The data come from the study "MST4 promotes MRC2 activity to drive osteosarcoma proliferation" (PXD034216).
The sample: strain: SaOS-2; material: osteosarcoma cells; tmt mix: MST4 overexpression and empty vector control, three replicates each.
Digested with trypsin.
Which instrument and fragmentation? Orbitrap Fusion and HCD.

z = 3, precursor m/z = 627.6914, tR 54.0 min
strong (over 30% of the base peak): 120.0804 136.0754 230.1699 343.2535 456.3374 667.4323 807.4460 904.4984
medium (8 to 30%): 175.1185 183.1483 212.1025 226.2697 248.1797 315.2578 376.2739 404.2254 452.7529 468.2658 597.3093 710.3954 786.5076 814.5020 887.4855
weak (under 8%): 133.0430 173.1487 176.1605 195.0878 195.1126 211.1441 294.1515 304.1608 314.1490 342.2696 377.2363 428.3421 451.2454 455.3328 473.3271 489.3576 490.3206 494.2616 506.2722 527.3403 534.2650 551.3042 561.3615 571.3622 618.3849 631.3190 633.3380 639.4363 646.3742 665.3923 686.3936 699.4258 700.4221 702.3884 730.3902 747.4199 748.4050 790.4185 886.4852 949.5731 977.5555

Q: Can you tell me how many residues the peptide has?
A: Length: 14 residues.

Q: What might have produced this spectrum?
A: (tmt)-IIPNFYPPLEGHVR
Estimated probability: 99%

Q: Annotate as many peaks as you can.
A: 136.0754 imm. Y, 120.0804 imm. F, 456.3374 b2, 667.4323 b4, 904.4984 y8, 807.4460 y7, 343.2535 b1, 230.1699 intact tag, 814.5020 b5, 786.5076 a5, 468.2658 y4, 175.1185 y1, 597.3093 y5, 452.7529 y8++, 404.2254 y7++, 183.1483 internal IP-CO, 315.2578 a1, 710.3954 y6, 212.1025 internal PN, 639.4363 a4, 534.2650 internal PLEGH, 211.1441 internal IP, 790.4185 y7-NH3, 428.3421 a2, 631.3190 internal PPLEGH, 949.5731 a6, 633.3380 internal PLEGHV, 195.1126 internal PP, 195.0878 internal GH, 494.2616 internal PPLEG, 886.4852 y8-H2O, 977.5555 b6